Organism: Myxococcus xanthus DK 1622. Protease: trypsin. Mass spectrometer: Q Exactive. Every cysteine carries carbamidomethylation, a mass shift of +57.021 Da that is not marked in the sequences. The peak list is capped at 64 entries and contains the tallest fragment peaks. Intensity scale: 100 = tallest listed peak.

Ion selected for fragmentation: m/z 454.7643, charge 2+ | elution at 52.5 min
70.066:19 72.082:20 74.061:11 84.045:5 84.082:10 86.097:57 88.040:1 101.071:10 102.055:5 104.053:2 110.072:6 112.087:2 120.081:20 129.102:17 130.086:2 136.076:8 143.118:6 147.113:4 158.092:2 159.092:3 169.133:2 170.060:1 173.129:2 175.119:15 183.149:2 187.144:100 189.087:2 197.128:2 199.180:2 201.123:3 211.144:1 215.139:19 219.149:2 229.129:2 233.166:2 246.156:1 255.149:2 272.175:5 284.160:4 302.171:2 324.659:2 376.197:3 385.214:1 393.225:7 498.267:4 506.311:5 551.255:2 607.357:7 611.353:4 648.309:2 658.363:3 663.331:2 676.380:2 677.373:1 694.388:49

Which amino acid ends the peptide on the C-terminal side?
Arginine (R).

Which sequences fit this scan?
TLSTLFAR, 99%

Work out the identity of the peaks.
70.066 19 none
72.082 20 none
74.061 11 a1
84.045 5 none
84.082 10 none
86.097 57 immonium L/I
88.040 1 none
101.071 10 none
102.055 5 none
104.053 2 none
110.072 6 none
112.087 2 immonium R-NH3
120.081 20 immonium F
129.102 17 none
130.086 2 none
136.076 8 none
143.118 6 none
147.113 4 none
158.092 2 y1-NH3
159.092 3 none
169.133 2 none
170.060 1 none
173.129 2 internal LS-CO
175.119 15 y1
183.149 2 none
187.144 100 a2
189.087 2 internal ST
197.128 2 b2-H2O
199.180 2 none
201.123 3 internal LS
211.144 1 none
215.139 19 b2
219.149 2 none
229.129 2 y2-NH3
233.166 2 none
246.156 1 y2
255.149 2 none
272.175 5 none
284.160 4 b3-H2O
302.171 2 b3
324.659 2 none
376.197 3 y3-NH3
385.214 1 none
393.225 7 y3
498.267 4 none
506.311 5 y4
551.255 2 none
607.357 7 y5
611.353 4 none
648.309 2 none
658.363 3 none
663.331 2 none
676.380 2 y6-H2O
677.373 1 none
694.388 49 y6

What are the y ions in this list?
y1, y2, y3, y4, y5 and y6.

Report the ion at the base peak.
m/z 187.144 = a2; the first 2 residues (TL), charge 1+, minus CO.